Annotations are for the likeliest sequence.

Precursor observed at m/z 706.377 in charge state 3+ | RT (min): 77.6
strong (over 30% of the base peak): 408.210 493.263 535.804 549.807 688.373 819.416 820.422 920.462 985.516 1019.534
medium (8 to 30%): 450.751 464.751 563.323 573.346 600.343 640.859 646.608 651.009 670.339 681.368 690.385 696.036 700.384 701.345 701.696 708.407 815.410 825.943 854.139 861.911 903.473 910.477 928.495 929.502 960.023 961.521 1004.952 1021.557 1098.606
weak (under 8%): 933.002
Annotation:
ion	m/z
b8²⁺	408.210
b9²⁺	464.751
b10²⁺	493.263
b11²⁺	549.807
b6	563.323
y4	573.346
b13-H2O²⁺	640.859
y5	688.373
b7	700.384
b8	815.410
y6	819.416
y6+i	820.422
y14-NH3²⁺	825.943
b9-H2O	910.477
y7	920.462
b9	928.495
b9+i	929.502
b10	985.516
y8	1019.534
y18-H2O²⁺	1021.557
b11	1098.606
Best hit: GAALHLHDIGIVTMDWLVR
Estimated confidence: 0.99
Formula: C96H153N27O25S; Matched intensity: 73%; Protein: Adenosine deaminase 2 (ADA2, Q9NZK5); Precursor neutral mass: 2116.109 Da; Order not shown by the fragments: G1-L6, W16-R19

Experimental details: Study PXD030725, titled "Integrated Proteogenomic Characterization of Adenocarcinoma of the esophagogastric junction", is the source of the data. The sample analysed here came from Homo sapiens. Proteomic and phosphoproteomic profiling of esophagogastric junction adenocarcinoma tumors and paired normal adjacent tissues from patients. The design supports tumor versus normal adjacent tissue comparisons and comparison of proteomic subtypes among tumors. Recorded for this sample: material: esophagogastric junction tissue. Digestion was done with trypsin. For these measurements the instrument was autoflex.